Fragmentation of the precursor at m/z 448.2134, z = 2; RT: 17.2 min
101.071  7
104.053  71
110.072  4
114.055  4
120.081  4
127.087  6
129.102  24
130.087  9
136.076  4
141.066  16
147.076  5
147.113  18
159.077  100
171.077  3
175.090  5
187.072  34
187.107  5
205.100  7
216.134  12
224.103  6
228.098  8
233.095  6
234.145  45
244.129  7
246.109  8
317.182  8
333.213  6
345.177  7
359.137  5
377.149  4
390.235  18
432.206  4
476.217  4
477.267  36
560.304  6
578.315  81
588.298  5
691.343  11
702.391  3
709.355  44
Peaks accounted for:
  147.113 y1 +K
  234.145 y2 +S
  333.213 y3 +V
  390.235 y4 +G
  477.267 y5 +S
  578.315 y6 +T
  709.355 y7 +M
  187.072 b2 +DA
  129.102 y1-H2O
  130.087 y1-NH3
  216.134 y2-H2O
  187.107 y4-NH3++
  560.304 y6-H2O
  691.343 y7-H2O
  159.077 a2
  205.100 int. MT-CO
  228.098 int. TSG-H2O
  233.095 int. MT
  244.129 int. SGV
  246.109 int. TSG
  345.177 int. TSGV
  377.149 int. MTSG
  104.053 imm(M)
Suggested sequence: DAMTSGVSK 99%
Modified residues: none
Formula: C35H62N10O15S
Calculated monoisotopic mass: 894.4117 Da
Precursor error: +0.6 ppm
Explained intensity: 86%
Bonds covered: 7 of 8
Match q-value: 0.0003
Order not fixed by the main ion series: D1-A2

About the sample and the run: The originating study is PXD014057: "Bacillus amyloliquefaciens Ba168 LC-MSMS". The sample was taken from Bacillus amyloliquefaciens. Shotgun proteomic profiling of the secreted proteins of the biocontrol strain Bacillus amyloliquefaciens Ba168 to identify antimicrobial proteins active against apple blue mold (Penicillium expansum). A single culture supernatant protein sample was analysed; no comparative groups. Conditions of this sample: strain: Ba168 (CGMCC 6462); material: culture supernatant proteins; medium: inorganic nitrogen medium (glucose, ammonium sulfate); time: 72 h; extract: ammonium sulfate precipitate, tryptic digest. The sample was digested using trypsin. Spectra were acquired on Q Exactive.